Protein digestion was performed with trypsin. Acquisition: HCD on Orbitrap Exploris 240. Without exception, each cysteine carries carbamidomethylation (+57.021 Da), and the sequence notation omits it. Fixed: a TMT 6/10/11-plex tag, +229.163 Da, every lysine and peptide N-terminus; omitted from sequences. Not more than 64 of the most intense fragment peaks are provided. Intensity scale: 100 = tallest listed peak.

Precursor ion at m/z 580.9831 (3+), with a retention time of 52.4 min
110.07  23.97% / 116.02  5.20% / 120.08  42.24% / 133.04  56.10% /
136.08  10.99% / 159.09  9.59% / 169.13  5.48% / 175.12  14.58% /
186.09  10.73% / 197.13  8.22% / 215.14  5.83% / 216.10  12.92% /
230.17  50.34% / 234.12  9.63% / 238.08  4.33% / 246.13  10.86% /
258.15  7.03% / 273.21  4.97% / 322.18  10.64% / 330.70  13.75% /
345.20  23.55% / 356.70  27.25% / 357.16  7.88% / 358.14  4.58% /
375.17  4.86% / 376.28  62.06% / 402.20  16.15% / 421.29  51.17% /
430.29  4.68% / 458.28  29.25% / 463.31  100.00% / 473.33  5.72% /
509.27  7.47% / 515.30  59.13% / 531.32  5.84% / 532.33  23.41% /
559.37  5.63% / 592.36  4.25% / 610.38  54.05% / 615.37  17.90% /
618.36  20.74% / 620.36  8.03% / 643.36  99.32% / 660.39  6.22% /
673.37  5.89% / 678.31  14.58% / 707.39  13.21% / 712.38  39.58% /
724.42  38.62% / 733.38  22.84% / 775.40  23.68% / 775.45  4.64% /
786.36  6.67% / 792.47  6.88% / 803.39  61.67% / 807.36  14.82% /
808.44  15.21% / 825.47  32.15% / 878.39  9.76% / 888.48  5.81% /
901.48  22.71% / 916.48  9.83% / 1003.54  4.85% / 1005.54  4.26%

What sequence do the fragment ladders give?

For precursor m/z 580.9831 and charge 3+: neutral mass 1739.927 Da.

Series: y; read from: C-terminus; start: water plus a proton (19.018):
y1 376.28: +357.26 = K(+229.16)
y2 463.31: +87.03 = S
y3 610.38: +147.07 = F
y4 724.42: +114.04 = N
y5 825.47: +101.05 = T
Gap from the last y ion to MH+: 915.46 = a gap, left open

b ions in order from the N-terminus, measured from a proton (1.007):
b1 345.20: +344.19 = D with the terminal +229.16
b2 458.28: +113.08 = L/I
b3 515.30: +57.02 = G
b4 643.36: +128.06 = Q
b5 803.39: +160.03 = C(+57.02)
b6 916.48: +113.09 = L/I

matched_peptide = DIGQCLTNFSK; calculated_mass = 1739.928 Da. Note that the steps do not separate L from I.

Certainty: very high, 99%
Interpreted peaks:
* 120.08 = imm. F
* 133.04 = imm. C(cam)
* 186.09 = internal GQ
* 197.13 = internal LT-18
* 215.14 = internal LT
* 216.10 = internal TN
* 230.17 = tag ion
* 345.20 = b1
* 357.16 = internal CLT-18
* 375.17 = internal CLT
* 376.28 = y1
* 430.29 = a2
* 458.28 = b2
* 463.31 = y2
* 515.30 = b3
* 592.36 = y3-18
* 610.38 = y3
* 615.37 = a4
* 643.36 = b4
* 707.39 = y4-17
* 724.42 = y4
* 775.40 = a5
* 786.36 = b5-17
* 803.39 = b5
* 808.44 = y5-17
* 825.47 = y5
* 888.48 = a6
* 916.48 = b6